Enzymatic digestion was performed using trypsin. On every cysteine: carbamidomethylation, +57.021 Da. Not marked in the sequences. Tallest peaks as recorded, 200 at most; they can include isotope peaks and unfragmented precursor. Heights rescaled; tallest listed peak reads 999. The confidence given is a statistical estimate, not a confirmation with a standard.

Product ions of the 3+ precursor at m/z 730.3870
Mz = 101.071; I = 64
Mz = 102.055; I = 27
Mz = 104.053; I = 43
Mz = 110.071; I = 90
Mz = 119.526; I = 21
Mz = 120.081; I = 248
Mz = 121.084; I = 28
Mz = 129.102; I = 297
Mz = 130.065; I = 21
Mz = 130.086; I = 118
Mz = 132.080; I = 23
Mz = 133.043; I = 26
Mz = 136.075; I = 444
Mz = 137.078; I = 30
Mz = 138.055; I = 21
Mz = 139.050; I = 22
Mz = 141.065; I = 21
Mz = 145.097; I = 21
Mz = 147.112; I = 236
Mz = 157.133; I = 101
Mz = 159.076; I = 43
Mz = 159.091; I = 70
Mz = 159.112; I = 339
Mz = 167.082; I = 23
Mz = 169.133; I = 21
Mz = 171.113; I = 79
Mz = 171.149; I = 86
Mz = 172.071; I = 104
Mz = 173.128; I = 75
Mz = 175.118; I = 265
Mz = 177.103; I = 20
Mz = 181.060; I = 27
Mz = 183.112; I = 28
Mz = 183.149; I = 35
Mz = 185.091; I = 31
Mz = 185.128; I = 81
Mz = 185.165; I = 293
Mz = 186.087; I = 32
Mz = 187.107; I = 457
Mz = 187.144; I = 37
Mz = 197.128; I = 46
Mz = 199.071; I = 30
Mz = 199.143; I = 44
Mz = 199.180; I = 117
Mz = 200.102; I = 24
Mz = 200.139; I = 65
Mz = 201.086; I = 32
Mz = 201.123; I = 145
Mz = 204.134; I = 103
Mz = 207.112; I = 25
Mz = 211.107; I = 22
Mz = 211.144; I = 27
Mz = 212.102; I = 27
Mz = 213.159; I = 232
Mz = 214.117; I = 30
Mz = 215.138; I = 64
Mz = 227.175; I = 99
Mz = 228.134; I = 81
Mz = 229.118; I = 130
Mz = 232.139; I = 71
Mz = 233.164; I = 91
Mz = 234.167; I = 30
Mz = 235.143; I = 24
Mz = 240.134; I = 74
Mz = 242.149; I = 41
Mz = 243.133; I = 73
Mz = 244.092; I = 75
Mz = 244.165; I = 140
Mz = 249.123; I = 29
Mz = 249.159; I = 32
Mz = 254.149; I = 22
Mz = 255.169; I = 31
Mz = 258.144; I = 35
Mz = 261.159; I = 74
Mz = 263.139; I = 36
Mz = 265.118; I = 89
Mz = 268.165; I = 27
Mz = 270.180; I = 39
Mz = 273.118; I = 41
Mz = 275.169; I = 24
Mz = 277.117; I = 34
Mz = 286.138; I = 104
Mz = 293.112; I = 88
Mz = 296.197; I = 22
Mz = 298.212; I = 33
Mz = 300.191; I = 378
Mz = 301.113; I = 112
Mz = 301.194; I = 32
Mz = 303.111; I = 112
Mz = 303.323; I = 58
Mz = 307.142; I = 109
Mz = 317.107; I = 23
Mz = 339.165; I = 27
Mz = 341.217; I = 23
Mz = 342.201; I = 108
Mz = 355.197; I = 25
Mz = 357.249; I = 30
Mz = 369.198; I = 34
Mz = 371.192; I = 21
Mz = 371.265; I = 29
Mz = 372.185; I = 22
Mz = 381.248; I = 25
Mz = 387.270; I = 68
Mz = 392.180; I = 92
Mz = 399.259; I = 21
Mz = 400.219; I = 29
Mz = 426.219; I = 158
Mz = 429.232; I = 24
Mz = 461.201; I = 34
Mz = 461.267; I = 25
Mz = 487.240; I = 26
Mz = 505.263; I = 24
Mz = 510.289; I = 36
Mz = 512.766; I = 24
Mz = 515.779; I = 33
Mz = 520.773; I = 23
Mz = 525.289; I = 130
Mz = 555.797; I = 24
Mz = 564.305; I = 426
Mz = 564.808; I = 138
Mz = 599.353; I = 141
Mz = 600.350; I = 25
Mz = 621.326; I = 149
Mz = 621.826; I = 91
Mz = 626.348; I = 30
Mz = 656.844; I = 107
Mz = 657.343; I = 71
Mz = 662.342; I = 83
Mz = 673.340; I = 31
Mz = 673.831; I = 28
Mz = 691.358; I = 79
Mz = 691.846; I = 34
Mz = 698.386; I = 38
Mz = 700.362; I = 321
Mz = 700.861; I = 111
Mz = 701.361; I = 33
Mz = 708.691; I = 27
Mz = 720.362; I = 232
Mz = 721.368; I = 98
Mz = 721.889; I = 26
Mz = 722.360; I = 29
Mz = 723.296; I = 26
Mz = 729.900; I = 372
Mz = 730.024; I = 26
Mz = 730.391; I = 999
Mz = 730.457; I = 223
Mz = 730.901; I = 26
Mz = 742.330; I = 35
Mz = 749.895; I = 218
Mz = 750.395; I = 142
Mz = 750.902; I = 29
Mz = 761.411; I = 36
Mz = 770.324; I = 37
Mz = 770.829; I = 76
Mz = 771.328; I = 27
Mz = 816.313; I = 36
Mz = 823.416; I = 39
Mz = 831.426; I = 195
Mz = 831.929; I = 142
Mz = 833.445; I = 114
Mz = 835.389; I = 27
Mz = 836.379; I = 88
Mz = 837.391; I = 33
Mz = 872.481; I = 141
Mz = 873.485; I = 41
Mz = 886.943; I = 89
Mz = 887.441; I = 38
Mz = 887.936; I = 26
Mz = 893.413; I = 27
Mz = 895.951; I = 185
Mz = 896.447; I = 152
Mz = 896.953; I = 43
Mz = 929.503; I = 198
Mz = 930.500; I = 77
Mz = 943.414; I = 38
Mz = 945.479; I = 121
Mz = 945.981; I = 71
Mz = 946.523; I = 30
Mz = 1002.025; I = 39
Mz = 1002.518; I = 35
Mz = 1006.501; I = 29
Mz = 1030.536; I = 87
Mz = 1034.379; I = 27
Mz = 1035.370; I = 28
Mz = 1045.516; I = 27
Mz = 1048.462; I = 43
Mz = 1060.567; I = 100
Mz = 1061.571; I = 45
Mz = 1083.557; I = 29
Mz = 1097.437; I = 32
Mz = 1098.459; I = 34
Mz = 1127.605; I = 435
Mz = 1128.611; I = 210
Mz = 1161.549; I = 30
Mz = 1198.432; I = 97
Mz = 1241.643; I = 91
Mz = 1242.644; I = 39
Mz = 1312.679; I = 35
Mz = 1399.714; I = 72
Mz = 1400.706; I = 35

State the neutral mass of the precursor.
Computed: 2188.139 Da. Method: (m/z − 1.00728) × 3.

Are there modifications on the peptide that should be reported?
No, nothing to report.

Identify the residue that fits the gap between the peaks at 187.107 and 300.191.
A residue mass of 113.084, that of leucine or isoleucine (L/I), matches the observed gap of 113.084.

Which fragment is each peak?
b2 = 187.107, immonium Y = 136.075, y11 = 1127.605, y11^2+ = 564.305, b3 = 300.191, a2 = 159.112, y14^2+ = 700.362, VL-CO internal = 185.165, y1 = 175.118, VL internal = 213.159, y15^2+ = 749.895, y11 iso1 = 1128.611, y9 = 929.503, y16^2+ = 831.426, y17^2+ = 895.951, y4 = 426.219, y17^2+ iso1 = 896.447, y12^2+ = 621.326, VE-CO internal = 201.123, y15^2+ iso1 = 750.395, y16^2+ iso1 = 831.929, y8 = 872.481, y11^2+ iso1 = 564.808, y5 = 525.289, VE internal = 229.118, y18^2+ = 945.479, y14^2+ iso1 = 700.861, LVE internal = 342.201, y13^2+ = 656.844, VEY internal = 392.180, y12^2+ iso1 = 621.826, y12 = 1241.643, immonium H = 110.071, y17-H2O^2+ = 886.943, EY-CO internal = 265.118, EY internal = 293.112, y6 = 662.342, b6 = 691.358, y9 iso1 = 930.500, VSA-H2O internal = 240.134, y14 = 1399.714, y18^2+ iso1 = 945.981, y2 = 232.139, y13^2+ iso1 = 657.343, y17^2+ iso2 = 896.953, SA internal = 159.076, SAN internal = 273.118, y8 iso1 = 873.485, y12 iso1 = 1242.644, y19^2+ = 1002.025, y17-H2O^2+ iso1 = 887.441, b5-H2O = 510.289, YV internal = 263.139, y14 iso1 = 1400.706, y19^2+ iso1 = 1002.518, y13 = 1312.679, VSA internal = 258.144, PL-CO internal = 183.149, y3 = 369.198, y14-NH3^2+ = 691.846, y10^2+ = 515.779, y14^2+ iso2 = 701.361, b3 iso1 = 301.194, AN internal = 186.087, immonium Y iso1 = 137.078, y15^2+ iso2 = 750.902, a4 = 371.265, GPL internal = 268.165, b10-NH3 = 1045.516, PL internal = 211.144, immonium E = 102.055, NP internal = 212.102, y17-H2O^2+ iso2 = 887.936, b4-H2O = 381.248, LVEY internal = 505.263, YV-CO internal = 235.143, y11-NH3^2+ = 555.797, VE-H2O internal = 211.107, VSAN internal = 372.185, SA-H2O internal = 141.065, b4 = 399.259

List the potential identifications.
SVLVEYVSANPTGPLHVGHGR
Probability: 99%

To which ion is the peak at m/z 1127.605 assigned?
Ion: y11. m/z: 1127.605. Corresponds to the last 11 residues (PTGPLHVGHGR), charge 1+.

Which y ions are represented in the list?
y1, y2, y3, y4, y5, y6, y8, y9, y10, y11, y12, y13, y14, y15, y16, y17, y18 and y19.

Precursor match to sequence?
Taking 730.3869 as the calculated m/z, the error equals +0.1 ppm.